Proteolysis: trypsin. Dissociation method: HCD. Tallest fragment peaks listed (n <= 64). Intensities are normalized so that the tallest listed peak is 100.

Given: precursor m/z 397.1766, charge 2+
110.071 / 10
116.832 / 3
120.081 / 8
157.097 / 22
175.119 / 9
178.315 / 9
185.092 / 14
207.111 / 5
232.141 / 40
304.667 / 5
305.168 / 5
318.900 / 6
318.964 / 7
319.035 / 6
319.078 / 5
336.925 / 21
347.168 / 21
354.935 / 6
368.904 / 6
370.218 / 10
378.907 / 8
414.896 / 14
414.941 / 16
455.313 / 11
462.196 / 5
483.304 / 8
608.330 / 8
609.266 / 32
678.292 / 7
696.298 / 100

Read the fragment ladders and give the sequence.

The 2+ precursor ion, m/z 397.1766, has neutral mass 792.339 Da.

y series, read from the C-terminus, beginning at water plus a proton (19.018):
y1 175.119: +156.101 = R
y2 232.141: +57.022 = G
y3 347.168: +115.027 = D
y4 462.196: +115.028 = D
y5 609.266: +147.070 = F
y6 696.298: +87.032 = S
Last y ion to whole peptide (MH+): 97.05 = P

It matches PSFDDGR, which is 792.340 Da by calculation.

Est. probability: 0.99
Peak assignments:
175.119,y1
232.141,y2
347.168,y3
462.196,y4
609.266,y5
696.298,y6
185.092,b2
678.292,y6-18
157.097,a2
120.081,imm F